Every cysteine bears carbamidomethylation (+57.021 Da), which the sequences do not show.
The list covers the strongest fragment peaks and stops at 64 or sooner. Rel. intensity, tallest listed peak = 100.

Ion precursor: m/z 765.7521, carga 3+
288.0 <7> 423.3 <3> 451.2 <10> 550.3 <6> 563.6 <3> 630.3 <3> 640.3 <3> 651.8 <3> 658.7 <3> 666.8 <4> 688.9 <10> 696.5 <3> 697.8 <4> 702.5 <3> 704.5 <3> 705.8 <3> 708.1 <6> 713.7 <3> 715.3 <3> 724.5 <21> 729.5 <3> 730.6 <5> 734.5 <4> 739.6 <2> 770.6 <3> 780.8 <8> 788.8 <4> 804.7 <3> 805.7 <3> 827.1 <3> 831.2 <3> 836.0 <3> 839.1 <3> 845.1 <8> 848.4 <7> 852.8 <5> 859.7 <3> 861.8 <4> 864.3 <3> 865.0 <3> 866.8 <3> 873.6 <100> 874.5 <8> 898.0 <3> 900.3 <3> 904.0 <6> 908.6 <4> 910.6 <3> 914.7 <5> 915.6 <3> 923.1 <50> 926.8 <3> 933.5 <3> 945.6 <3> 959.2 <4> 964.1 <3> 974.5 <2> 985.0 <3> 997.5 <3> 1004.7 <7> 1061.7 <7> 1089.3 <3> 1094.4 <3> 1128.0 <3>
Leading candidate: [Acetyl]-MNYVGQLAGQVLVTVKELYK (fairly confident)
Mods: acetylation on the N-terminus; Molecular formula: C105H171N25O30S; Monoisotopic mass: 2294.2344 Da; Backbone bonds with an ion: 8 of 19; Precursor neutral mass: 2294.234 Da
Ion assignments:
288.0 <7>(b2) 423.3 <3>(?) 451.2 <10>(b3) 550.3 <6>(b4) 563.6 <3>(?) 630.3 <3>(?) 640.3 <3>(?) 651.8 <3>(?) 658.7 <3>(?) 666.8 <4>(?) 688.9 <10>(y12^2) 696.5 <3>(?) 697.8 <4>(?) 702.5 <3>(?) 704.5 <3>(?) 705.8 <3>(?) 708.1 <6>(?) 713.7 <3>(?) 715.3 <3>(?) 724.5 <21>(y13^2) 729.5 <3>(?) 730.6 <5>(?) 734.5 <4>(?) 739.6 <2>(?) 770.6 <3>(?) 780.8 <8>(y14^2) 788.8 <4>(?) 804.7 <3>(?) 805.7 <3>(?) 827.1 <3>(?) 831.2 <3>(?) 836.0 <3>(?) 839.1 <3>(?) 845.1 <8>(y15^2) 848.4 <7>(b7) 852.8 <5>(?) 859.7 <3>(?) 861.8 <4>(?) 864.3 <3>(?) 865.0 <3>(?) 866.8 <3>(?) 873.6 <100>(y16^2) 874.5 <8>(?) 898.0 <3>(?) 900.3 <3>(?) 904.0 <6>(?) 908.6 <4>(?) 910.6 <3>(?) 914.7 <5>(?) 915.6 <3>(?) 923.1 <50>(y17^2) 926.8 <3>(?) 933.5 <3>(?) 945.6 <3>(?) 959.2 <4>(?) 964.1 <3>(?) 974.5 <2>(?) 985.0 <3>(?) 997.5 <3>(?) 1004.7 <7>(y18^2) 1061.7 <7>(y19^2) 1089.3 <3>(?) 1094.4 <3>(?) 1128.0 <3>(?)

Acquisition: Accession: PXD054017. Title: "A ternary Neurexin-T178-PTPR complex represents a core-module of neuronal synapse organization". Organisms in this study: Mus musculus and Rattus norvegicus. Multi-epitope affinity purifications with many antibodies against synaptic proteins, using solubilized mouse brain membranes, were analysed by label-free MS to map trans-synaptic protein networks; IgG and target-knockout APs serve as negative controls. Knockdown of the tetraspanin T178B in cultured neurons tested its role in the Neurexin-T178-PTPR core module. The proteins underwent trypsin digestion. Fragment m/z values are accurate only to about 0.5.